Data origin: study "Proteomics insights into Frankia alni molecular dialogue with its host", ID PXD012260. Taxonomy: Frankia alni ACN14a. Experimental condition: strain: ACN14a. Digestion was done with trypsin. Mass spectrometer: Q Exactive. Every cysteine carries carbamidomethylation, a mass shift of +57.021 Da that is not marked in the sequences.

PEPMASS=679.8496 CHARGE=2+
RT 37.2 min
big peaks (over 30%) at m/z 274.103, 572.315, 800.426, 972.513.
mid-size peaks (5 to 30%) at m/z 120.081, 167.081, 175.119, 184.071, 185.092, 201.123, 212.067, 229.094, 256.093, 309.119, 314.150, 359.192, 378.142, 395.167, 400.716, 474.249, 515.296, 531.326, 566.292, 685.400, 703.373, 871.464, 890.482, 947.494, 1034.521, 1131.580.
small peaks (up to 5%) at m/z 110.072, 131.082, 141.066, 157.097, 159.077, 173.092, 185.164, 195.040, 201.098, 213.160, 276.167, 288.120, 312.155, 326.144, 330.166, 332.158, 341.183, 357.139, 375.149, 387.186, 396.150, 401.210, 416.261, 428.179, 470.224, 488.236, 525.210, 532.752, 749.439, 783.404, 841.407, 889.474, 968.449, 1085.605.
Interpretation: ASDITADLGPAATR
Posterior probability: 0.99
Modifications: none; Formula: C56H95N17O22; Error: +0.7 ppm; Cleavages seen: 10 of 13; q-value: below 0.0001; Source protein: Heptaprenyl diphosphate synthase component II (HEPPP synthase subunit 2) (FRAAL1046, Q0RRV4); Location: 88-101; Protein's organism: Frankia alni; Neutral mass: 1357.685 Da
Fragment matches: a2 (131.082), b2-18 (141.066), b2 (159.077), TA internal (173.092), y1 (175.119), b3-18 (256.093), b3 (274.103), y2 (276.167), TAD internal (288.120), DIT-18 internal (312.155), DIT internal (330.166), PAAT internal (341.183), a4 (359.192), b4 (387.186), y8^2 (400.716), y4-17 (401.210), b5-18 (470.224), b5 (488.236), y5 (515.296), y6 (572.315), y7 (685.400), y8-17 (783.404), y8 (800.426), y9 (871.464), y10 (972.513), y11 (1085.605)
Looks chimeric with: NNPSFPGDSGVIR [z=2] - b2 (229.094), b3 (326.144), y5 (531.326), y7 (703.373), y9 (947.494), y10 (1034.521), y11 (1131.580)